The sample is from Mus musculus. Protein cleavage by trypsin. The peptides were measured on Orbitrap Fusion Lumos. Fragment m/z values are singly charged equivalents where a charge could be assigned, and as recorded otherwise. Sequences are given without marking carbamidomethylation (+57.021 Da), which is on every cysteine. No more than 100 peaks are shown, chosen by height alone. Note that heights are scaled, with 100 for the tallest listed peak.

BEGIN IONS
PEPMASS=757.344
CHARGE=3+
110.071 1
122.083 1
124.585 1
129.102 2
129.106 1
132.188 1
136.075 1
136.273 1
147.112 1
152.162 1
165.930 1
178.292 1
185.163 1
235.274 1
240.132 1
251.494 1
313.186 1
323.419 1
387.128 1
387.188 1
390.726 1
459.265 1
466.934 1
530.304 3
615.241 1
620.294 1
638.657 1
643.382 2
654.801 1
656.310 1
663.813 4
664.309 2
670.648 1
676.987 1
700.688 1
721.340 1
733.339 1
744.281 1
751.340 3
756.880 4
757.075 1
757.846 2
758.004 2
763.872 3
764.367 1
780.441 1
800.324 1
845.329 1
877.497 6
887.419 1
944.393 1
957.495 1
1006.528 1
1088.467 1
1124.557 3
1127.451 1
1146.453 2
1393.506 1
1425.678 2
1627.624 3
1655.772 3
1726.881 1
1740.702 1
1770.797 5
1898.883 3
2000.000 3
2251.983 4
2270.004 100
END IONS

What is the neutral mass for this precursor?
The neutral mass is 2269.010 Da, from (m/z − 1.00728) × 3.

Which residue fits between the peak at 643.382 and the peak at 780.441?
Peak-to-peak difference 137.059; matches histidine (H), residue mass 137.059.

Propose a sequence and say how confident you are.
(pyro)-QMEKDETVSDCSPHIANIGR [0.99]

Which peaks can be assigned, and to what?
{"110.071": "imm(H)", "390.726": "y7++", "459.265": "y4", "530.304": "y5", "615.241": "b5", "620.294": "y11++", "643.382": "y6", "654.801": "y12-H2O++", "663.813": "y12++", "664.309": "y12++ M+1", "744.281": "b6", "751.340": "prec-H2O+++", "763.872": "y14++", "764.367": "y14++ M+1", "780.441": "y7", "845.329": "b7", "877.497": "y8", "944.393": "b8", "1124.557": "y10", "1146.453": "b10", "1393.506": "b12", "1425.678": "y13", "1627.624": "b14", "1655.772": "y15", "1740.702": "b15", "1770.797": "y16", "1898.883": "y17", "2270.004": "prec"}

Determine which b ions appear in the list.
b5, b6, b7, b8, b10, b12, b14 and b15.

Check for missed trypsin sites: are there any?
Cleavage was missed after K4, for a total of 1.

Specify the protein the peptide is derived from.
F-actin-capping protein subunit beta (Capzb, P47757), residues 196 to 215.

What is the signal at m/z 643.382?
The signal at m/z 643.382 is annotated y6: the last 6 residues (IANIGR), charge 1+.